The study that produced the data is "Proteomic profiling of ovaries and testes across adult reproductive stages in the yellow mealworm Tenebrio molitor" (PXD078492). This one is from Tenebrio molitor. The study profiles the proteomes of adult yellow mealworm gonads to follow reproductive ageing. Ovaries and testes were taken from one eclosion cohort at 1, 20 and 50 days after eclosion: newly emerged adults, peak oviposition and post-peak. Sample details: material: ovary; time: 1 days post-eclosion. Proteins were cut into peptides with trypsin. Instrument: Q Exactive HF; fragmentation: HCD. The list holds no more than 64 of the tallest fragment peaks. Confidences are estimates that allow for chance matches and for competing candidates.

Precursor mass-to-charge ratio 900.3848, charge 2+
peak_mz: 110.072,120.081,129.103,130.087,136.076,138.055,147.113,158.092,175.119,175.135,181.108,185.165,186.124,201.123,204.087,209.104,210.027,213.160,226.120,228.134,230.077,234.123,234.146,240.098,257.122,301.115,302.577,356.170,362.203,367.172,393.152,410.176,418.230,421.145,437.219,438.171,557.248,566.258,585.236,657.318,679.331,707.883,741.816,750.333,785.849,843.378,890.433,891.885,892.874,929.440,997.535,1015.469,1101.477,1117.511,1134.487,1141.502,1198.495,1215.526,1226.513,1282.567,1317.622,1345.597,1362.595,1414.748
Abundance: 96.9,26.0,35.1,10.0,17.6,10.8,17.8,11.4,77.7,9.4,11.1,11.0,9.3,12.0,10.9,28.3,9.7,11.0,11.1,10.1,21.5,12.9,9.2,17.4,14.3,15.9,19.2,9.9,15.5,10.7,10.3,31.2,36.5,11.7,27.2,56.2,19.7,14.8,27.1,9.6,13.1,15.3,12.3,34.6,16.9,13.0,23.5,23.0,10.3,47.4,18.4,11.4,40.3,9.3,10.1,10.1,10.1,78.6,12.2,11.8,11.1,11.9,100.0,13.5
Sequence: NDAHFNGDSYLEFDR - 0.99
Precursor mass error: +0.2 ppm
Intensity explained: 64%
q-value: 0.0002
From protein: Basement membrane-specific heparan sulfate proteoglycan core protein (GEV33_012193, A0A8J6HA11)
Species: Tenebrio molitor
Neutral mass: 1798.755 Da
Residues the ladder does not order: G7-D8, S9-Y10, F13-D14
Annotated peaks: imm. H = 110.072; imm. F = 120.081; imm. Y = 136.076; y1-NH3 = 158.092; y1 = 175.119; internal AH-CO = 181.108; internal AH = 209.104; b2 = 230.077; b3 = 301.115; internal AHF = 356.170; a4 = 410.176; b4-NH3 = 421.145; y3 = 437.219; b4 = 438.171; a5 = 557.248; y4 = 566.258; b5 = 585.236; y5 = 679.331; y12-NH3²⁺ = 741.816; y12²⁺ = 750.333; y13²⁺ = 785.849; y14²⁺ = 843.378; p-NH3²⁺ = 891.885; y7 = 929.440; y9 = 1101.477; y10-NH3 = 1198.495; y10 = 1215.526; y11 = 1362.595